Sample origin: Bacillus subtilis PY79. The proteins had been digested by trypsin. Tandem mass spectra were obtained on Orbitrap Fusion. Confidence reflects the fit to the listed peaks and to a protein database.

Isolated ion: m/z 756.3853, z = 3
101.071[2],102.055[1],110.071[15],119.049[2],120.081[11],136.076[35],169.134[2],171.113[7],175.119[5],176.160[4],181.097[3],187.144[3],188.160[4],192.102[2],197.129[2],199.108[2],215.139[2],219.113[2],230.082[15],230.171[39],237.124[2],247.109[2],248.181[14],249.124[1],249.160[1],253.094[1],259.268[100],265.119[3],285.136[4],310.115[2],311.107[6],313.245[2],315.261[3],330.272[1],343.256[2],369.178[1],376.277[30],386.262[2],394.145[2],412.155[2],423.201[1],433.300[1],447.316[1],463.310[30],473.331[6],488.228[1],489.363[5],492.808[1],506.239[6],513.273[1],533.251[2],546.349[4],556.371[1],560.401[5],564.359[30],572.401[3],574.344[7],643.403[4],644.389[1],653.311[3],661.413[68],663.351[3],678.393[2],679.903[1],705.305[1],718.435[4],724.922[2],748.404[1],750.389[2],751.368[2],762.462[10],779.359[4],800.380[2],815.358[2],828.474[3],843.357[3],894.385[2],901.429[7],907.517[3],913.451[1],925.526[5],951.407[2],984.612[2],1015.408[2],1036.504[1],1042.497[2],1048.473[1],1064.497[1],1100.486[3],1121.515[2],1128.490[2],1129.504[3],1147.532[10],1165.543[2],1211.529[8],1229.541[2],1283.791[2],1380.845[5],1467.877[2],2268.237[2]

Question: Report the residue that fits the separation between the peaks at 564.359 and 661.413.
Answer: The residue mass of proline (P) is 97.053, which matches the gap of 97.054.

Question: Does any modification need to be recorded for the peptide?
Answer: Yes, the peptide has oxidation on M2 and a TMT 6/10/11-plex tag on K17.

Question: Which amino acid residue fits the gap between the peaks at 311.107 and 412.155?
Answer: The spacing comes out at 101.048. That corresponds to threonine (T), residue mass 101.048.

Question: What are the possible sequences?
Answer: YM(+15.99)TFFHDGLTIYTPTSK(+229.16) - very strong

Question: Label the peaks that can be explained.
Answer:
H immonium: 110.071
F immonium: 120.081
Y immonium: 136.076
int. GL: 171.113
int. TP-H2O: 181.097
int. LT-CO: 187.144
int. LT-H2O: 197.129
int. TP: 199.108
int. LT: 215.139
cleaved tag: 230.171
int. YT-CO: 237.124
b2-CH4SO: 247.109
int. TF: 249.124
int. HD: 253.094
int. YT: 265.119
int. FH: 285.136
int. HDG: 310.115
b2: 311.107
y1: 376.277
b3-H2O: 394.145
b3: 412.155
int. HDGL: 423.201
y2: 463.310
int. TFFH: 533.251
y3-H2O: 546.349
y3: 564.359
y4-H2O: 643.403
y4-NH3: 644.389
y4: 661.413
precursor-H2O+++: 750.389
y5: 762.462
b6-CH4SO: 779.359
a6: 815.358
b6: 843.357
b7-CH4SO: 894.385
y6-H2O: 907.517
y6: 925.526
b8-CH4SO: 951.407
b8: 1015.408
b9-CH4SO: 1064.497
b9: 1128.490
b10-CH4SO: 1165.543
b10-H2O: 1211.529
b10: 1229.541

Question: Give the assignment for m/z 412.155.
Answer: The annotation at m/z 412.155 is b3, which stands for the first 3 residues (YMT), charge 1+.

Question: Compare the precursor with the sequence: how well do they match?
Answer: Computed m/z 756.3800, giving +7.0 ppm error.

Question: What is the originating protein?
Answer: General stress protein 26 (ydaG, P80238), residues 34 to 50.